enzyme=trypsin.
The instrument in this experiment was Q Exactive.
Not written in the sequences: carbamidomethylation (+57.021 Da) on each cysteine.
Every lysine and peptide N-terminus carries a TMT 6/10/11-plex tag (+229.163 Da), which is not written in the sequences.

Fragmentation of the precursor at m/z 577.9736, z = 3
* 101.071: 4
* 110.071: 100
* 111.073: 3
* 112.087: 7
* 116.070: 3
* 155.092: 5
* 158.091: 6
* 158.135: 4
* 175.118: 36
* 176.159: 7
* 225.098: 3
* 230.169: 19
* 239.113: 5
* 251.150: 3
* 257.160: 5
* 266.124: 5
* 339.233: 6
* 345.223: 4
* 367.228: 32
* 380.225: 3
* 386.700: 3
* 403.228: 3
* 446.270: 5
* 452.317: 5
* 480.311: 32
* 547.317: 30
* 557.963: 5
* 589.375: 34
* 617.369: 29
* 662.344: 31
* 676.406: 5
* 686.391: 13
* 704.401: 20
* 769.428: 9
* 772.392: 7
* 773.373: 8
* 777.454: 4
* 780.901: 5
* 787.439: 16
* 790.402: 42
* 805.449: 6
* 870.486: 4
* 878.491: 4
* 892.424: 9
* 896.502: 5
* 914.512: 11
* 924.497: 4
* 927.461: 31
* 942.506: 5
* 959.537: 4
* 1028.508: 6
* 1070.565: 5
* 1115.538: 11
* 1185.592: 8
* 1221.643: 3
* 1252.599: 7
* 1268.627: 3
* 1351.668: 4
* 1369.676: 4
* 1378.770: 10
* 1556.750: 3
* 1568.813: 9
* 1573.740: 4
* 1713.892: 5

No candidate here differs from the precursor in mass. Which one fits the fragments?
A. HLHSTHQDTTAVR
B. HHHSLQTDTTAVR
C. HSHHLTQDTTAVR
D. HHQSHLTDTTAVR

A, sequence HLHSTHQDTTAVR. Matching the b and y ions to the spectrum gives 19 for A, 8 for B, 10 for C and 8 for D.

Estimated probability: 0.99
Interpreted peaks:
101.071	Imm-Q
110.071	Imm-H
111.073	Imm-H M+1
112.087	Imm-R-NH3
158.091	y1-NH3
175.118	y1
225.098	HS internal
230.169	whole tag
239.113	TH internal
251.150	LH internal
257.160	y2-NH3
266.124	HQ internal
339.233	a1
345.223	y3
367.228	b1
386.700	y7-H2O^2+
403.228	b5^2+
446.270	y4
452.317	a2
480.311	b2
547.317	y5
589.375	a3
617.369	b3
662.344	y6
676.406	a4
686.391	b4-H2O
704.401	b4
772.392	y7-H2O
773.373	y7-NH3
777.454	a5
787.439	b5-H2O
790.402	y7
805.449	b5
914.512	a6
924.497	b6-H2O
927.461	y8
942.506	b6
1028.508	y9
1070.565	b7
1115.538	y10
1185.592	b8
1252.599	y11
1268.627	b9-H2O
1369.676	b10-H2O